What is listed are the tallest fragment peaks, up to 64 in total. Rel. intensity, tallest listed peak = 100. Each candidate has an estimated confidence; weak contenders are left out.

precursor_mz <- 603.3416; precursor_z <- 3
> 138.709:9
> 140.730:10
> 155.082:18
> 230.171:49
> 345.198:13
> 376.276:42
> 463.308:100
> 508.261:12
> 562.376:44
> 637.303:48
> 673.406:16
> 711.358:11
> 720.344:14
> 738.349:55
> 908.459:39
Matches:
  (tmt)-DYETLGPLQVSK(tmt): 0.99
Modifications: a TMT 6/10/11-plex tag on the N-terminus and a TMT 6/10/11-plex tag on K12 | Precursor mass error: -5.7 ppm | Matched intensity: 94% | Backbone bonds with an ion: 8 of 11 | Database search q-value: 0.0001 | Source protein: Electron transfer flavoprotein subunit beta (etfb, Q7ZV76) | Location: 94-105 | Measured neutral mass: 1807.003 Da | Order not shown by the fragments: L5-G6, P7-Q9
Fragment annotation:
> 138.709:9 "?"
> 140.730:10 "?"
> 155.082:18 "int GP"
> 230.171:49 "whole tag"
> 345.198:13 "b1"
> 376.276:42 "y1"
> 463.308:100 "y2"
> 508.261:12 "b2"
> 562.376:44 "y3"
> 637.303:48 "b3"
> 673.406:16 "y4-NH3"
> 711.358:11 "?"
> 720.344:14 "b4-H2O"
> 738.349:55 "b4"
> 908.459:39 "b6"

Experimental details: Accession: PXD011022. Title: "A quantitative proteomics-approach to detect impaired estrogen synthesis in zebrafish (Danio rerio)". The sample comes from Danio rerio. Experimental condition: material: liver; time: 21 days exposure. Cleavage enzyme: trypsin. The data come from Q Exactive.